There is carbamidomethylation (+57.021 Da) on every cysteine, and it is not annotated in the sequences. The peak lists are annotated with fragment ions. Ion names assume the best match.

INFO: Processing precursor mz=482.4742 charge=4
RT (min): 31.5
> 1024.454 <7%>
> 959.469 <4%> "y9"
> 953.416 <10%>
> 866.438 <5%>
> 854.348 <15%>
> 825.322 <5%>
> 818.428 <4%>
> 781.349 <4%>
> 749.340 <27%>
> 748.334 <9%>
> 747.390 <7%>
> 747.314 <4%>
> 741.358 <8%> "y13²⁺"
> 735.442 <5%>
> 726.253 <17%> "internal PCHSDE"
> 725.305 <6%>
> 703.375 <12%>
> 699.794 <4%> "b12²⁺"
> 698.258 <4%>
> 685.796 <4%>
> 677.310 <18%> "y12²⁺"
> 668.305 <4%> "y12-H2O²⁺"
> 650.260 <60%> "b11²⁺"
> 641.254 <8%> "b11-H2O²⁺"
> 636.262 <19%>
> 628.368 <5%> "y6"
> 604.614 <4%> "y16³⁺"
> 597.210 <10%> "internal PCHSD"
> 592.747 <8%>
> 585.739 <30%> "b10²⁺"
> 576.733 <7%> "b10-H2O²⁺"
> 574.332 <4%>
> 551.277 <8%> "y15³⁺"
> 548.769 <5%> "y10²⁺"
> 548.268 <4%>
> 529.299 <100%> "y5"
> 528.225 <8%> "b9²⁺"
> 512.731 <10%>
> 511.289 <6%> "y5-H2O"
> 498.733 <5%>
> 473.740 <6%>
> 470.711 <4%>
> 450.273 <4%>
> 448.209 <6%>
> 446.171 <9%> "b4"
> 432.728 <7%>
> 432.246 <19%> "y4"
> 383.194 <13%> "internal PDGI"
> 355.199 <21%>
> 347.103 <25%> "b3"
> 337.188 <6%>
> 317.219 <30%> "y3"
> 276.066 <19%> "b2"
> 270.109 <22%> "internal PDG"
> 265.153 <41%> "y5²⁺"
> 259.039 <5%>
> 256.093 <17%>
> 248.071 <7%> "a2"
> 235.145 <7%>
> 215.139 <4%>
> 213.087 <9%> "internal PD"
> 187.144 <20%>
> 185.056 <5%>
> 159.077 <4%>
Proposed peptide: DCAVKPCHSDEVPDGIK (firm)
PTMs: only the fixed ones
Chemical formula: C79H127N23O29S2
Precursor mass error: +3.4 ppm
Share of listed intensity explained: 63%
Bonds covered: 13 of 16
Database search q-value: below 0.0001
Protein: ERO1-like protein alpha (Ero1a, A0A8C2LW91)
Protein positions: 98-114
Order not fixed by the main ion series: P6-C7, G15-K17

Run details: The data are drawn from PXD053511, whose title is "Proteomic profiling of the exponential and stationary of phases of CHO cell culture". Biological source: Cricetulus griseus. Digestion protease: trypsin. Instrument = Orbitrap Eclipse; fragmentation = HCD.